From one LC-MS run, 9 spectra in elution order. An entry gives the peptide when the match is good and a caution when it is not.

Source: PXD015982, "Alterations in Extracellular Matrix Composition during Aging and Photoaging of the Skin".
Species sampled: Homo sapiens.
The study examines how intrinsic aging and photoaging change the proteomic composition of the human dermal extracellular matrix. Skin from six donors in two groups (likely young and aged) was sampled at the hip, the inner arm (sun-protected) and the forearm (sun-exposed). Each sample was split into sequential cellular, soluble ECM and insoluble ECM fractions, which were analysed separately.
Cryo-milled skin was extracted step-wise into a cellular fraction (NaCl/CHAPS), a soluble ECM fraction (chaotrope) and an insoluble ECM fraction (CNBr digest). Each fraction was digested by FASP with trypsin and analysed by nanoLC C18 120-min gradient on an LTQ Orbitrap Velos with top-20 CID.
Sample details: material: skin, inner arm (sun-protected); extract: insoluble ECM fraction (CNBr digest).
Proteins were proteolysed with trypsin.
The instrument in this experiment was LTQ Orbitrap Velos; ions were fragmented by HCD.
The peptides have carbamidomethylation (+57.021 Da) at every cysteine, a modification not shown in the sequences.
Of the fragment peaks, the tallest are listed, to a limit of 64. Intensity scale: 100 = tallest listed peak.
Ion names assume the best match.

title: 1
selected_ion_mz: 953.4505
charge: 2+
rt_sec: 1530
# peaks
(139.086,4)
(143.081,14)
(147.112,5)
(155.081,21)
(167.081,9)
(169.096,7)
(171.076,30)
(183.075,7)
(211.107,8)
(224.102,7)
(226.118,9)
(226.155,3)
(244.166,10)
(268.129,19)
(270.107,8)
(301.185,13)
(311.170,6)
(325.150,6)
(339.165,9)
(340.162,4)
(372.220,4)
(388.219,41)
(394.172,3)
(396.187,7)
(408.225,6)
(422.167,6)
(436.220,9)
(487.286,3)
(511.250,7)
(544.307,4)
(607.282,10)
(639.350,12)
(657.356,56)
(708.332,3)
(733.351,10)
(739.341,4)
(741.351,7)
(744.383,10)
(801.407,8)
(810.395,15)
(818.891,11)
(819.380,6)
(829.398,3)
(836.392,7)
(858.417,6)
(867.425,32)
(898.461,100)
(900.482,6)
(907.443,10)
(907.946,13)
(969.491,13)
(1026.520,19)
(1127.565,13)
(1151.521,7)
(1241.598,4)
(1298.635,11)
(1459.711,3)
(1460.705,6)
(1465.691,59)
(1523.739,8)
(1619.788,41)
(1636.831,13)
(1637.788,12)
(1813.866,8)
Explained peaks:
| m/z | ion |
|---|---|
| 147.112 | y1 +K |
| 244.166 | y2 +P |
| 301.185 | y3 +G |
| 388.219 | y4 +S |
| 487.286 | y5 +V |
| 544.307 | y6 +G |
| 657.356 | y7 +P[+15.9949] |
| 744.383 | y8 +S |
| 801.407 | y9 +G |
| 898.461 | y10 +P |
| 969.491 | y11 +A |
| 1026.520 | y12 +G |
| 1127.565 | y13 +T |
| 1241.598 | y14 +N |
| 1298.635 | y15 +G |
| 1523.739 | y18 +GPA |
| 818.891 | y19^2 +P[+15.9949] |
| 867.425 | y20^2 +P |
| 270.107 | b3 +DGP |
| 226.155 | y2-H2O |
| 639.350 | y7-H2O |
| 810.395 | y19-NH3^2 |
| 858.417 | y20-H2O^2 |
| 422.167 | b5-H2O |
| 143.081 | int(P[+15.9949]G-CO) |
| 155.081 | int(GP) |
| 169.096 | int(PA) |
| 171.076 | int(P[+15.9949]G) |
| 211.107 | int(PP[+15.9949]) |
| 226.118 | int(GPA) |
| 268.129 | int(GPP[+15.9949]) |
| 325.150 | int(GPP[+15.9949]G) |
| 339.165 | int(P[+15.9949]GPA) |
| 340.162 | int(PAGN) |
| 396.187 | int(P[+15.9949]GPAG) |
| 436.220 | int(PP[+15.9949]GPA) |
| 511.250 | int(PGSP[+15.9949]GV) |
ID: DGPP[+15.9949]GPAGNTGAPGSP[+15.9949]GVSGPK
Confidence: fair
Other possibilities: none in contention

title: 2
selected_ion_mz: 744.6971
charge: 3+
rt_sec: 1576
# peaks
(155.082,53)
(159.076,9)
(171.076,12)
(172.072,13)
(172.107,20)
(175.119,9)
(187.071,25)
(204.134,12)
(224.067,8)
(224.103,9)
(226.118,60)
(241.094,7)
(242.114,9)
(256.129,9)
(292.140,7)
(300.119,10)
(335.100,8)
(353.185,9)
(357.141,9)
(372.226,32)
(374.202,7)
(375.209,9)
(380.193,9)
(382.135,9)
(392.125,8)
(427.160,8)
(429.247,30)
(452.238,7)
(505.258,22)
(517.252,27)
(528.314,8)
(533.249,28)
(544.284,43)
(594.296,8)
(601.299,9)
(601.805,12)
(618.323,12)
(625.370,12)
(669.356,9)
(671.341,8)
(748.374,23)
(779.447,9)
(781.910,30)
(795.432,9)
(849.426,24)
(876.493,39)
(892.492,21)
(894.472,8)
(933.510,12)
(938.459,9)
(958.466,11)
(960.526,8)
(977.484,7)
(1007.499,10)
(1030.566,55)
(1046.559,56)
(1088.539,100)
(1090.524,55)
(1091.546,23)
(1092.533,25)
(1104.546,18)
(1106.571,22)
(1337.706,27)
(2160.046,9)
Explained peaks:
| m/z | ion |
|---|---|
| 204.134 | y2 +GK |
| 372.226 | y4 +PA |
| 429.247 | y5 +G |
| 528.314 | y6 +V |
| 625.370 | y7 +P |
| 779.447 | y9 +PG |
| 876.493 | y10 +P |
| 933.510 | y11 +G |
| 1030.566 | y12 +P |
| 1337.706 | y15 +P[+15.9949]GH |
| 669.356 | y15^2 |
| 781.910 | y18^2 +PGA |
| 894.472 | y21^2 +PGA |
| 187.071 | b2 +GE |
| 427.160 | b5-H2O |
| 159.076 | a2 |
| 224.103 | int(GSP-H2O) |
| 226.118 | int(PGA) |
| 242.114 | int(GSP) |
| 292.140 | int(GHP) |
| 380.193 | int(PGAPG) |
| 533.249 | int(PGAP[+15.9949]GH) |
ID: GENGSPGAPGAP[+15.9949]GHPGPPGPVGPAGK
Confidence: tentative
Other possibilities: GENGSPGAPGAPGHP[+15.9949]GPPGPVGPAGK, speculative
The peaks do not settle the modification site.

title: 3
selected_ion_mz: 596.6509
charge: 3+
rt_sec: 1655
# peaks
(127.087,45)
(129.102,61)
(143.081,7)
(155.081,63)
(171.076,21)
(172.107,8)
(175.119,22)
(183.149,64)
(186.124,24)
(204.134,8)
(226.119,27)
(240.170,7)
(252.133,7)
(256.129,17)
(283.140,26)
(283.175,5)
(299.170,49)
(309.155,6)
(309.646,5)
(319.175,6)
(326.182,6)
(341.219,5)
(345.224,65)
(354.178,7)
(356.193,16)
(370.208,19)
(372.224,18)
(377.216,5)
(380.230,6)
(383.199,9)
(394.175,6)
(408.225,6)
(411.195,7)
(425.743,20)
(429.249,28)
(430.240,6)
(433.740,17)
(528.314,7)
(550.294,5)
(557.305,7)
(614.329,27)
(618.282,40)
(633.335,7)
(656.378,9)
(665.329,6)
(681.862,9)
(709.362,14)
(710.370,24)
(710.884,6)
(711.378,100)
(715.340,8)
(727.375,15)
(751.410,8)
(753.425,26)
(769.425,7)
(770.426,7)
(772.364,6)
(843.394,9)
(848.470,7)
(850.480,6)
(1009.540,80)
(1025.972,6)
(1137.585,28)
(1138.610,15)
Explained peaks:
| m/z | ion |
|---|---|
| 175.119 | y1 +R |
| 345.224 | y3 +GL |
| 557.305 | y5 +PD |
| 614.329 | y6 +G |
| 711.378 | y7 +P |
| 356.193 | y7^2 |
| 1009.540 | y10 +P[+15.9949]GK |
| 633.335 | y13^2 +QGA |
| 681.862 | y14^2 +P |
| 710.370 | y15^2 +G |
| 256.129 | b3 +TGP |
| 408.225 | b5-H2O |
| 252.133 | int(PGP) |
| 283.140 | int(GPQ) |
| 283.175 | int(GKP) |
| 299.170 | int(P[+15.9949]GK) |
| 354.178 | int(PQGA) |
| 370.208 | int(AP[+15.9949]GK) |
| 380.230 | int(KPGP) |
| 550.294 | int(PIGPQG) |
ID: TGPIGPQGAP[+15.9949]GKPGPDGLR
Confidence: fair
Other possibilities: TGPIGPQGAPGKP[+15.9949]GPDGLR, speculative
The peaks do not settle the modification site.

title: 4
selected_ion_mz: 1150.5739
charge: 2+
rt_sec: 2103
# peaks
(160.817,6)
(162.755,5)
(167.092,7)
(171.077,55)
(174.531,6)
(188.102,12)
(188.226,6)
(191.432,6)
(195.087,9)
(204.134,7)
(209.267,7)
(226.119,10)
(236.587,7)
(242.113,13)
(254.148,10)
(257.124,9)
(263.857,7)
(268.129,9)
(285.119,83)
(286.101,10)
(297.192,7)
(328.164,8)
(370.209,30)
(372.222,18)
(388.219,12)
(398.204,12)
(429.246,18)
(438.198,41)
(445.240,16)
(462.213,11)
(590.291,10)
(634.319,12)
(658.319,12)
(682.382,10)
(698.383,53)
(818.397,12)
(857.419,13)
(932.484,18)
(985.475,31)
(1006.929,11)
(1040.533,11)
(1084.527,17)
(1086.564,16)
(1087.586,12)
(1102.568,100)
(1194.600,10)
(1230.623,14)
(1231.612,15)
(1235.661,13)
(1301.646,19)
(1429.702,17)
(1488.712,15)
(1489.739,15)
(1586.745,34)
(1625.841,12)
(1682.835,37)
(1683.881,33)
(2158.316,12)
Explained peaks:
| m/z | ion |
|---|---|
| 204.134 | y2 +GK |
| 388.219 | y4 +P[+15.9949]A |
| 445.240 | y5 +G |
| 698.383 | y8 +GPV |
| 932.484 | y10 +PH |
| 1102.568 | y12 +P[+15.9949]G |
| 1230.623 | y14 +GA |
| 1301.646 | y15 +A |
| 1429.702 | y17 +GA |
| 1625.841 | y19 +PV |
| 1682.835 | y20 +G |
| 1040.533 | y24^2 |
| 370.209 | y4-H2O |
| 242.113 | int(GAP[+15.9949]) |
| 254.148 | int(GPV) |
| 257.124 | int(GAAG) |
| 268.129 | int(P[+15.9949]GP) |
| 285.119 | int(P[+15.9949]GN) |
| 398.204 | int(P[+15.9949]GNI) |
ID: GYP[+15.9949]GNIGPVGAAGAP[+15.9949]GPHGPVGP[+15.9949]AGK
Confidence: speculative
Other possibilities: GYP[+15.9949]GNIGPVGAAGAP[+15.9949]GPHGP[+15.9949]VGPAGK, speculative
The peaks do not settle the modification site.

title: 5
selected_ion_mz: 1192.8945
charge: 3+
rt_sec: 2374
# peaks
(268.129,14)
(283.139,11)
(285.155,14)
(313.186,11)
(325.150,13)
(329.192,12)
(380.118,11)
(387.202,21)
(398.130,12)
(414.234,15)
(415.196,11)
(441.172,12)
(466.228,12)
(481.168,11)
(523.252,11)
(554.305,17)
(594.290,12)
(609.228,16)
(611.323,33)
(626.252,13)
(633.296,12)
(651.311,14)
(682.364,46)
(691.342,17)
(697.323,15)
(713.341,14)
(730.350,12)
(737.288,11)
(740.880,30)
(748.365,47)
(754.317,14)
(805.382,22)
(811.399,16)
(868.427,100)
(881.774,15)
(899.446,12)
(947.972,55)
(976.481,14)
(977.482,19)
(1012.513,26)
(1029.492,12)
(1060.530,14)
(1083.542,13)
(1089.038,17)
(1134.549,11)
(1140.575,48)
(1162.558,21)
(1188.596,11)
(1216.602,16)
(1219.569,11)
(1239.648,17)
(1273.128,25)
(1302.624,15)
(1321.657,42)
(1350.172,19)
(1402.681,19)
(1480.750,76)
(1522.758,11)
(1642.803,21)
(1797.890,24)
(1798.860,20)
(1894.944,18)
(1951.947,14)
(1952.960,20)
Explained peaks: -
ID: unidentified

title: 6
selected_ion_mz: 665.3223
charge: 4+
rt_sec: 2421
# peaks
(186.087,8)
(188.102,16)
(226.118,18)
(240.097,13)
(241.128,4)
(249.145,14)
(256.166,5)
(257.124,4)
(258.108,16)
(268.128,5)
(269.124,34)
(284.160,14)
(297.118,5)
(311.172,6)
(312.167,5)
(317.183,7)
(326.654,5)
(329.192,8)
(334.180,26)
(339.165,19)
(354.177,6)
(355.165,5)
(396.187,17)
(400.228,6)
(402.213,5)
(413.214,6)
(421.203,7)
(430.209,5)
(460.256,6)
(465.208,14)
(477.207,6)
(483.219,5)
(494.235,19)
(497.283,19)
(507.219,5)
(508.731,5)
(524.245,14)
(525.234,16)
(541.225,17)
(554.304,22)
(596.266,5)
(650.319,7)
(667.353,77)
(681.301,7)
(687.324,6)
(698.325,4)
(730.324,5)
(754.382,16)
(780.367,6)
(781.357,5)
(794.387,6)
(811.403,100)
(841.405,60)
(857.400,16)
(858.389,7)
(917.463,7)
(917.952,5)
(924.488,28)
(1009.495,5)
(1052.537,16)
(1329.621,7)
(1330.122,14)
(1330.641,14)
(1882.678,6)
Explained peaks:
| m/z | ion |
|---|---|
| 329.192 | y3 +GPR |
| 400.228 | y4 +A |
| 497.283 | y5 +P |
| 249.145 | y5^2 |
| 554.304 | y6 +G |
| 667.353 | y7 +P[+15.9949] |
| 334.180 | y7^2 |
| 754.382 | y8 +S |
| 811.403 | y9 +G |
| 924.488 | y10 +I |
| 1052.537 | y12 +GA |
| 698.325 | b8 |
| 312.167 | y3-NH3 |
| 650.319 | y7-NH3 |
| 681.301 | b8-NH3 |
| 186.087 | int(GQ) |
| 226.118 | int(PGA) |
| 240.097 | int(P[+15.9949]GS-H2O) |
| 257.124 | int(QQ) |
| 258.108 | int(P[+15.9949]GS) |
| 268.128 | int(P[+15.9949]GP) |
| 269.124 | int(PGN) |
| 339.165 | int(PGAP[+15.9949]) |
| 354.177 | int(PAGQ) |
| 396.187 | int(PGAP[+15.9949]G) |
| 483.219 | int(PGAP[+15.9949]GS) |
| 494.235 | int(PGNPGA) |
| 524.245 | int(P[+15.9949]GPAGQ) |
ID: GFPGNPGAP[+15.9949]GSP[+15.9949]GPAGQQGAIGSP[+15.9949]GPAGPR
Confidence: speculative
Other possibilities: none in contention

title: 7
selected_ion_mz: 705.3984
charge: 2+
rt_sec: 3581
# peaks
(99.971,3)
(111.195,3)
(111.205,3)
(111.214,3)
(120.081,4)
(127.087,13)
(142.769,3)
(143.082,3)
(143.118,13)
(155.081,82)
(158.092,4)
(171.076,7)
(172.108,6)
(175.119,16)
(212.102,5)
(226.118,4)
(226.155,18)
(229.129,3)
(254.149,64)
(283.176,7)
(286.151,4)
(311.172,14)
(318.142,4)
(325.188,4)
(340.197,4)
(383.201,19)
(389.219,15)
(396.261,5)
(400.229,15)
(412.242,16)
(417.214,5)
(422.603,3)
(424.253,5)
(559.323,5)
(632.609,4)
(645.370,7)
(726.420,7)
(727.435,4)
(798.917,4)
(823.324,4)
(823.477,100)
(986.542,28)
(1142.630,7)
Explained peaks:
| m/z | ion |
|---|---|
| 175.119 | y1 +R |
| 400.229 | y4 +PGA |
| 726.420 | y8 |
| 823.477 | y9 +P |
| 412.242 | y9^2 |
| 986.542 | y10 +Y |
| 1142.630 | y12 +GV |
| 325.188 | b4 |
| 424.253 | b5 +V |
| 158.092 | y1-NH3 |
| 229.129 | y2-NH3 |
| 286.151 | y3-NH3 |
| 383.201 | y4-NH3 |
| 143.118 | a2 |
| 396.261 | a5 |
| 127.087 | int(PG-CO) |
| 155.081 | int(PG) |
| 212.102 | int(PGG) |
| 226.118 | int(PGA) |
| 254.149 | int(PGV) |
| 311.172 | int(PGGV) |
| 318.142 | int(YPG) |
| 417.214 | int(PGVY) |
ID: GLPGVYPGGVLPGAR
Confidence: firm
Other possibilities: none in contention
Intensity explained: 80% | Bonds covered: 7 of 14 | Specificity: one end was not made by the enzyme | Order not fixed by the main ion series: G1-P3, G8-L11, P12-A14

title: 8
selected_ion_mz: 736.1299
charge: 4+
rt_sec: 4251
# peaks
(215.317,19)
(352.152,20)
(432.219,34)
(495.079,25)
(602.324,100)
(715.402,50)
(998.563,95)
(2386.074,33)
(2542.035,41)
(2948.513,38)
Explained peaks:
| m/z | ion |
|---|---|
| 432.219 | y4 |
| 602.324 | y6 +GL |
| 715.402 | y7 +L |
| 998.563 | y10 +P[+15.9949]GI |
ID: GPSGEAGTAGPP[+15.9949]GTPGPQGLLGAP[+15.9949]GILGLP[+15.9949]GSR
Confidence: speculative
Other possibilities: GPSGEAGTAGPPGTP[+15.9949]GPQGLLGAP[+15.9949]GILGLP[+15.9949]GSR, speculative
The peaks do not settle the modification site.

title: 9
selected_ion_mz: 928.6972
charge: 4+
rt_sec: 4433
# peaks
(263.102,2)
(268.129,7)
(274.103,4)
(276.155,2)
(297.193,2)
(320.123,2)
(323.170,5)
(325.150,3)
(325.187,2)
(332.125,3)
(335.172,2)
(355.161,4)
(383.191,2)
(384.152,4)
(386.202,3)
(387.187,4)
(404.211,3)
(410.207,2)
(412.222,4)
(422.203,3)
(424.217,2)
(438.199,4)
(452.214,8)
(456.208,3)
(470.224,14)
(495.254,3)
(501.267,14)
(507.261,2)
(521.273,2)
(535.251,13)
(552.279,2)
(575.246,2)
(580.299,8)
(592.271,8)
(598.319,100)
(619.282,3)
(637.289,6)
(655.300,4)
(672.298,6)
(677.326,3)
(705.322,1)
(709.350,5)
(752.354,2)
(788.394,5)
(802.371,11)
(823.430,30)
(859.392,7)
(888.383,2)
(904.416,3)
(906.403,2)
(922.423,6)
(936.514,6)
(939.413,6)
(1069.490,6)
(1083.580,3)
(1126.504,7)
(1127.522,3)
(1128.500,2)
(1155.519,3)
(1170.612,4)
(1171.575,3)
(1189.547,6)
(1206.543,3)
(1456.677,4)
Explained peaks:
| m/z | ion |
|---|---|
| 276.155 | y2 +EK |
| 404.211 | y3 +Q |
| 501.267 | y4 +P |
| 598.319 | y5 +P |
| 823.430 | y7 +PQ |
| 412.222 | y7^2 |
| 936.514 | y8 +L |
| 1083.580 | y9 +F |
| 1170.612 | y10 +S |
| 274.103 | b3 +TGD |
| 655.300 | b8 |
| 752.354 | b9 +P |
| 922.423 | b11 +P[+15.9949]G |
| 1189.547 | b14 +PP[+15.9949]G |
| 1456.677 | b17 +P[+15.9949]PG |
| 386.202 | y3-H2O |
| 387.187 | y3-NH3 |
| 709.350 | y6-NH3 |
| 384.152 | b5-H2O |
| 637.289 | b8-H2O |
| 904.416 | b11-H2O |
| 263.102 | int(FD) |
| 268.129 | int(GPP[+15.9949]) |
| 320.123 | int(GFD) |
| 323.170 | int(PQP) |
| 325.150 | int(GPP[+15.9949]G) |
| 325.187 | int(AGPV) |
| 355.161 | int(PQE) |
| 422.203 | int(PGP[+15.9949]PG) |
| 438.199 | int(P[+15.9949]GPP[+15.9949]G) |
| 452.214 | int(PPQE) |
| 521.273 | int(PVGPP[+15.9949]G) |
| 535.251 | int(PP[+15.9949]GPP[+15.9949]G) |
| 575.246 | int(PSAGFD) |
| 677.326 | int(PQPPQE) |
ID: TGDAGPVGPP[+15.9949]GPP[+15.9949]GP[+15.9949]PGP[+15.9949]PGPPSAGFDFSFLPQPPQEK
Confidence: speculative
Other possibilities: TGDAGPVGPP[+15.9949]GP[+15.9949]PGPP[+15.9949]GP[+15.9949]PGPPSAGFDFSFLPQPPQEK, speculative; TGDAGPVGPP[+15.9949]GP[+15.9949]PGP[+15.9949]PGPP[+15.9949]GPPSAGFDFSFLPQPPQEK, speculative
The peaks do not settle the modification site.